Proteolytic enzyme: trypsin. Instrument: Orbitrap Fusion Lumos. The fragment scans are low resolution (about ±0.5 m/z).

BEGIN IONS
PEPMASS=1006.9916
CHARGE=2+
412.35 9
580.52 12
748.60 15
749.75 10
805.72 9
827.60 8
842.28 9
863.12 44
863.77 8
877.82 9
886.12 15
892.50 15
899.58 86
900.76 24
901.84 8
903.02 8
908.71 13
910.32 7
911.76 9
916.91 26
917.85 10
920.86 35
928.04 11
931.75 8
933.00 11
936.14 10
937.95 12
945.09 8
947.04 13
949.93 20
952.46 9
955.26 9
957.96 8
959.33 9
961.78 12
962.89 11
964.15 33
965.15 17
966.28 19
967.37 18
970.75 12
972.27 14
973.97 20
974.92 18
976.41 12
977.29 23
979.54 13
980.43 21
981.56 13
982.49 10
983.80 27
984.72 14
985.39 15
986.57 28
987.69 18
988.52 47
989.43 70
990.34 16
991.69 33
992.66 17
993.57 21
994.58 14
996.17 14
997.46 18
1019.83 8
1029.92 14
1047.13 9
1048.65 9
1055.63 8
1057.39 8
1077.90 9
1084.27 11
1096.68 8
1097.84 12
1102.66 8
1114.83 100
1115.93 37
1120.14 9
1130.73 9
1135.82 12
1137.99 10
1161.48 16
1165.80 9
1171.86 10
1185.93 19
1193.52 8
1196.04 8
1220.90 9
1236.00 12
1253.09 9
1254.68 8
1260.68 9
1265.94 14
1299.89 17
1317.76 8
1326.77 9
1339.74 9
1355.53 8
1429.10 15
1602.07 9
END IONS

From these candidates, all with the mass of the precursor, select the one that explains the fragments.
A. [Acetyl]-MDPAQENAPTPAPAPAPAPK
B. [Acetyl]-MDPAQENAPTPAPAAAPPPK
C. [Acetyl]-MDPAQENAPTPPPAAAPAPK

Answer: A

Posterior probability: 0.99
Labelled peaks:
y4 412.35
y6 580.52
y8 748.60
y10 916.91
y12 1114.83
y13 1185.93
y14 1299.89
y15 1429.10
y18 2+ 863.12
y19 2+ 920.86
b8 899.58
b12 1265.94
b16 1602.07
y12-H2O 1096.68
b9-NH3 979.54
b10 or y12-NH3 1097.84
b8 isotope 900.76
y10 isotope 917.85
y12 isotope 1115.93